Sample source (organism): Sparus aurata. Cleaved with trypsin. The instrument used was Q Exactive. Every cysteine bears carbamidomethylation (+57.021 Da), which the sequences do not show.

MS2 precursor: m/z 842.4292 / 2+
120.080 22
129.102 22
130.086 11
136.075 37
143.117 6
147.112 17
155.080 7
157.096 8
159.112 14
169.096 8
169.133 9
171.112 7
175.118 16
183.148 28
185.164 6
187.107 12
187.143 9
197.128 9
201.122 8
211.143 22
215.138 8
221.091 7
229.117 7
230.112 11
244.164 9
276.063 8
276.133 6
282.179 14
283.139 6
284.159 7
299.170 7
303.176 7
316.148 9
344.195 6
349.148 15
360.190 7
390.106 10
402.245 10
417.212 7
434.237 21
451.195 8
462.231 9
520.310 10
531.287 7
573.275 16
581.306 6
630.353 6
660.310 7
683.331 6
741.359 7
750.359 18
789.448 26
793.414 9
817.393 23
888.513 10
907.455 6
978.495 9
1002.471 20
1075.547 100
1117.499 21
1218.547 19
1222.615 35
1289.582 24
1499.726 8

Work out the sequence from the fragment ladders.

Taking the precursor at m/z 842.4292 with its charge of 2+, we get a neutral mass of 1682.844 Da.

y series | from C-terminus | start H2O + H+ (19.018):
y2 303.176: +284.158 = a mass that would fit Q + R
y3 402.245: +99.069 = V
y4 531.287: +129.042 = E
y5 630.353: +99.066 = V
y6 793.414: +163.061 = Y
y7 907.455: +114.041 = N
y8 978.495: +71.040 = A
y9 1075.547: +97.052 = P
y10 1222.615: +147.068 = F
The whole peptide (MH+) lies 461.24 above the last y ion, matching an open gap

The b-ion series, read from the N-terminus, with a start of 1.007 (one proton):
b? 349.148: +348.141 = an open gap
b? 462.231: +113.083 = L/I

So far the sequence reads (348.141 Da)LFPANYVEV(284.158 Da), with masses in place of the unread parts. L is written for L/I.

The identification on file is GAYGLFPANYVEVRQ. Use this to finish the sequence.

The gap of 348.141 is GAYG, calculated 348.143.
The gap of 284.158 is RQ, calculated 284.160.
Whole peptide: calculated 1682.842 Da, measured 1682.844.

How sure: 0.99
Peak labels: 120.080: imm(F) | 136.075: imm(Y) | 283.139: PAN internal | 303.176: y2 | 349.148: b4 | 402.245: y3 | 434.237: a5 | 462.231: b5 | 531.287: y4 | 630.353: y5 | 793.414: y6 | 907.455: y7 | 978.495: y8 | 1075.547: y9 | 1222.615: y10